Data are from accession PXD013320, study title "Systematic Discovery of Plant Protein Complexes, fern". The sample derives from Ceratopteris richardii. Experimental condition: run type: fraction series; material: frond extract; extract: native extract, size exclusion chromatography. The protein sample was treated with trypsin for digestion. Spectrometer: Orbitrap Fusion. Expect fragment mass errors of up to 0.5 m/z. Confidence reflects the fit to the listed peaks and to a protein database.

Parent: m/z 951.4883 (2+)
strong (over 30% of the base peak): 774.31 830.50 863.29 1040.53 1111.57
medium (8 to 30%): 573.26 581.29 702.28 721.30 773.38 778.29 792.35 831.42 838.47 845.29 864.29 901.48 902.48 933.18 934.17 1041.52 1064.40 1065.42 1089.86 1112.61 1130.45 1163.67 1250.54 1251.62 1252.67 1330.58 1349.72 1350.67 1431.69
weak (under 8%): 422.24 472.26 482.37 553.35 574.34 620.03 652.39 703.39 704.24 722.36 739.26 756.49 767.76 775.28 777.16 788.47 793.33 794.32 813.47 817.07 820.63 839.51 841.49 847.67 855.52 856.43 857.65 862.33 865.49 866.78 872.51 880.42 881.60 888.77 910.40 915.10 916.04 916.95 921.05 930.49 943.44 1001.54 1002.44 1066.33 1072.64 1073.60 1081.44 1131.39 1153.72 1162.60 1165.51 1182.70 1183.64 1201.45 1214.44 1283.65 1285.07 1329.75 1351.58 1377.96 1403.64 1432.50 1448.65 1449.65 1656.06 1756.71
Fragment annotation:
mz,ion
553.35,b6+
573.26,y5+
652.39,b7+
721.30,b8-H2O+
722.36,b8-H2O+ M+1
739.26,b8+
813.47,y7-NH3+
830.50,y7+
831.42,y7+ M+1
838.47,b9+
839.51,b9+ M+1
901.48,y8+
902.48,y8+ M+1
1001.54,b10+
1064.40,y9+
1072.64,b11+
1163.67,y10+
1250.54,y11+
1251.62,y11+ M+1
1329.75,b13+
1349.72,y12+
1350.67,y12+ M+1
1431.69,y13-NH3+
1432.50,y13-NH3+ M+1
1448.65,y13+
Proposed peptide: APGDLVVSVYAPC(cam)PDITK (99%)
Elemental formula: C85H136N20O27S; Calculated monoisotopic mass: 1900.9605 Da; Share of listed intensity explained: 28%; Backbone bonds with an ion: 8 of 17; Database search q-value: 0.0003; Precursor neutral mass: 1900.962 Da